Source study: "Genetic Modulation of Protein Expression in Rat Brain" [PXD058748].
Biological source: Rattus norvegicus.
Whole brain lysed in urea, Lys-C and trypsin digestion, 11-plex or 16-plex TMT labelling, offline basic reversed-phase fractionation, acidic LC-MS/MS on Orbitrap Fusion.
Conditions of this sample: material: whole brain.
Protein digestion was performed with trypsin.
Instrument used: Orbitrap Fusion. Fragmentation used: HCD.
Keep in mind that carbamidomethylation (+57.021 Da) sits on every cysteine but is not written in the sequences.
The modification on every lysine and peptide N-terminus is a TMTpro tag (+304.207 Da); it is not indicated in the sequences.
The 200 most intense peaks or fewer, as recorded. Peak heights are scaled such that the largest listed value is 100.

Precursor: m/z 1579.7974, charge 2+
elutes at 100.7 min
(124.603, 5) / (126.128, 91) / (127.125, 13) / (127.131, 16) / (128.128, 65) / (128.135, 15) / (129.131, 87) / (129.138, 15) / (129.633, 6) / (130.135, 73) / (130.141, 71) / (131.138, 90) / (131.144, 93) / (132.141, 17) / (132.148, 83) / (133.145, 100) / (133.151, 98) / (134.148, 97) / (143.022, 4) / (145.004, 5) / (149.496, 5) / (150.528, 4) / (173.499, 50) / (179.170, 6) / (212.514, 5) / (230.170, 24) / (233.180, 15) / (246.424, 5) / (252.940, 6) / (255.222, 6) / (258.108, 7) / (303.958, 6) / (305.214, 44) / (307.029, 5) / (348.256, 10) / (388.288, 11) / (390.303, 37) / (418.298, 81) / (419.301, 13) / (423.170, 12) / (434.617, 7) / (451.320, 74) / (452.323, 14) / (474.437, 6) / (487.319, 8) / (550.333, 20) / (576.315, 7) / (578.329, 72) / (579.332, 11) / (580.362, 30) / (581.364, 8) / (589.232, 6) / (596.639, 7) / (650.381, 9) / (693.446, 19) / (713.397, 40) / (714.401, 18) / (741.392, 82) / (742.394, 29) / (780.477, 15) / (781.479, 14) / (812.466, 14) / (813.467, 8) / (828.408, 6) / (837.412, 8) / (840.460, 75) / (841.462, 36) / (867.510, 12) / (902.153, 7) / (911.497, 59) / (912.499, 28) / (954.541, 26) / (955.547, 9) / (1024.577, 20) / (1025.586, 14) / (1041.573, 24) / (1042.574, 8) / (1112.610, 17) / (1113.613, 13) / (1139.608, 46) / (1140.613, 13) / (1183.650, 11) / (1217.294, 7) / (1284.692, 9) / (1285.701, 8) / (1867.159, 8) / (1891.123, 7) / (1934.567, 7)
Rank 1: LCYVALDFEQEMATAASSSSLEK
Match confidence: firm
Chemical formula: C125[13C]14H222N28[15N]4O46S2
Theoretical neutral mass: 3157.5808 Da
Precursor error: -0.2 ppm
Backbone bonds with an ion: 17 of 22
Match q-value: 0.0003
Residues the ladder does not order: F8-A13
Ions assigned: 126.128 [reporter ion] | 127.125 [reporter ion] | 127.131 [reporter ion] | 128.128 [reporter ion] | 128.135 [reporter ion] | 129.131 [reporter ion] | 129.138 [reporter ion] | 130.135 [reporter ion] | 130.141 [reporter ion] | 131.138 [reporter ion] | 131.144 [reporter ion] | 132.141 [reporter ion] | 132.148 [reporter ion] | 133.145 [reporter ion] | 133.151 [reporter ion] | 134.148 [reporter ion] | 258.108 [internal-EQ] | 305.214 [whole tag] | 390.303 [a1] | 418.298 [b1] | 419.301 [b1 13C] | 423.170 [internal-CYV] | 451.320 [y1] | 452.323 [y1 13C] | 550.333 [a2] | 578.329 [b2] | 579.332 [b2 13C] | 580.362 [y2] | 581.364 [y2 13C] | 693.446 [y3] | 713.397 [a3] | 714.401 [a3 13C] | 741.392 [b3] | 742.394 [b3 13C] | 780.477 [y4] | 781.479 [y4 13C] | 812.466 [a4] | 813.467 [a4 13C] | 840.460 [b4] | 841.462 [b4 13C] | 867.510 [y5] | 911.497 [b5] | 912.499 [b5 13C] | 954.541 [y6] | 955.547 [y6 13C] | 1024.577 [b6] | 1025.586 [b6 13C] | 1041.573 [y7] | 1042.574 [y7 13C] | 1112.610 [y8] | 1113.613 [y8 13C] | 1139.608 [b7] | 1140.613 [b7 13C] | 1183.650 [y9] | 1284.692 [y10] | 1285.701 [y10 13C]